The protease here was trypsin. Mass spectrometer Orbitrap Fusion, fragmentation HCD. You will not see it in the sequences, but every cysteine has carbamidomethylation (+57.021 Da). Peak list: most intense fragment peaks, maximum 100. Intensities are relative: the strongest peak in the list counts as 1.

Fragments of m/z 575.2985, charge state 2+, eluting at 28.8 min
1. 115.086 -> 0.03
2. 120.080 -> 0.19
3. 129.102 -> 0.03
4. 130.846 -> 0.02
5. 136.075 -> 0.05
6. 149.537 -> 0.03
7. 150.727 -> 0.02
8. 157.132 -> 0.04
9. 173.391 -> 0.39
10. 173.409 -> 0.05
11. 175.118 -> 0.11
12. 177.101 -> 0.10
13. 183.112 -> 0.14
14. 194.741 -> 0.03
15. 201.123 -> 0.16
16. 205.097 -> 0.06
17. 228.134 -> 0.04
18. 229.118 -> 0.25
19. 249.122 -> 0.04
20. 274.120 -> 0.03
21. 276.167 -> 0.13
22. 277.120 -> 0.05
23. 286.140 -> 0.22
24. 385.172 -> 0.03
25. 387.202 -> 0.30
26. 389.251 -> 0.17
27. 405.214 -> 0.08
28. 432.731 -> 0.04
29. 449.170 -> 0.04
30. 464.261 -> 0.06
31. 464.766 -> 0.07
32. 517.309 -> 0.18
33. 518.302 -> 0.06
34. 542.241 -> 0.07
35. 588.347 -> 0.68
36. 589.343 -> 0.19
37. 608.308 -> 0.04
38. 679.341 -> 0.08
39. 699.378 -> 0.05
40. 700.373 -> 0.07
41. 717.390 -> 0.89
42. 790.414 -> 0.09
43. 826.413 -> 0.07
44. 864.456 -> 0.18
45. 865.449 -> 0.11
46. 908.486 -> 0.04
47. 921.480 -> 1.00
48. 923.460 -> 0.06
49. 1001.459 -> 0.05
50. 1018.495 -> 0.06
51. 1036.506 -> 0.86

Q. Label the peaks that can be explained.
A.
120.080,imm. F
175.118,y1
177.101,internal GF-28
201.123,a2
205.097,internal GF
229.118,b2
249.122,internal FE-28
276.167,y2
277.120,internal FE
286.140,b3
389.251,y3
432.731,y7(2+)
449.170,internal N(deam)GFE
517.309,y4
588.347,y5
699.378,y6-18
717.390,y6
864.456,y7
921.480,y8
1018.495,y9-18
1036.506,y9

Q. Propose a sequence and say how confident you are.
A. LN(deam)GFEAQITR, probability 0.99

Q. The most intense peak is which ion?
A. m/z 921.480: y8, the last 8 residues (GFEAQITR), charge 1+.

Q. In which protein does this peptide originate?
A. Hydroxypyruvate reductase (FEAC_28300, A0A0D8FQ46), residues 150 to 159.

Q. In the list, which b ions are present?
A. b2 and b3.